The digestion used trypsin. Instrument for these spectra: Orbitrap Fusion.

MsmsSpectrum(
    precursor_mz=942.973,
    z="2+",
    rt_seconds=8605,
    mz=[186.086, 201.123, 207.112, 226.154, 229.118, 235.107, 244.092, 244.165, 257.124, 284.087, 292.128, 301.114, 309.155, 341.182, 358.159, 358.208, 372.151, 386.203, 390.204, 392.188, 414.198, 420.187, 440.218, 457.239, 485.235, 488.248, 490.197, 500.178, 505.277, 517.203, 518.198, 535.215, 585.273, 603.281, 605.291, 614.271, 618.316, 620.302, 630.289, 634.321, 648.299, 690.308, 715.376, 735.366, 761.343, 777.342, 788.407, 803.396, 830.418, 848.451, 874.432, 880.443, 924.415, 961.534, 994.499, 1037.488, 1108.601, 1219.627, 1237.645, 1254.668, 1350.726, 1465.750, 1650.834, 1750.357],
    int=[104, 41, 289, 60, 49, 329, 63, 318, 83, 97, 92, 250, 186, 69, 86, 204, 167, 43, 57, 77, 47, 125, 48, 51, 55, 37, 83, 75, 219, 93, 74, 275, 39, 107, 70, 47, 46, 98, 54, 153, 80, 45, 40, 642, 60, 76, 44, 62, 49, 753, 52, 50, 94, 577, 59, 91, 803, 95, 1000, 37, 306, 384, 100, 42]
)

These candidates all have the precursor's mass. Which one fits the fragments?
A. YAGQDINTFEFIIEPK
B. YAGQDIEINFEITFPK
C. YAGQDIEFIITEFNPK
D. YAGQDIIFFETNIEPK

Answer: C, YAGQDIEFIITEFNPK.

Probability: 99%
Matched peaks: 186.09 -> internal-GQ | 201.12 -> internal-DI-28 | 207.11 -> a2 | 226.15 -> y2-18 | 229.12 -> internal-DI | 235.11 -> b2 | 244.09 -> internal-QD | 244.17 -> y2 | 257.12 -> internal-AGQ | 292.13 -> b3 | 301.11 -> internal-GQD | 341.18 -> y3-17 | 358.16 -> internal-DIE | 358.21 -> y3 | 372.15 -> internal-AGQD | 390.20 -> internal-IEF | 414.20 -> internal-GQDI | 420.19 -> b4 | 488.25 -> y4-17 | 505.28 -> y4 | 517.20 -> b5-18 | 535.22 -> b5 | 620.30 -> a6 | 630.29 -> b6-18 | 634.32 -> y5 | 648.30 -> b6 | 735.37 -> y6 | 777.34 -> b7 | 788.41 -> y13-18^2+ | 848.45 -> y7 | 924.42 -> b8 | 961.53 -> y8 | 1037.49 -> b9 | 1108.60 -> y9 | 1219.63 -> y10-18 | 1237.65 -> y10 | 1350.73 -> y11 | 1465.75 -> y12 | 1650.83 -> y14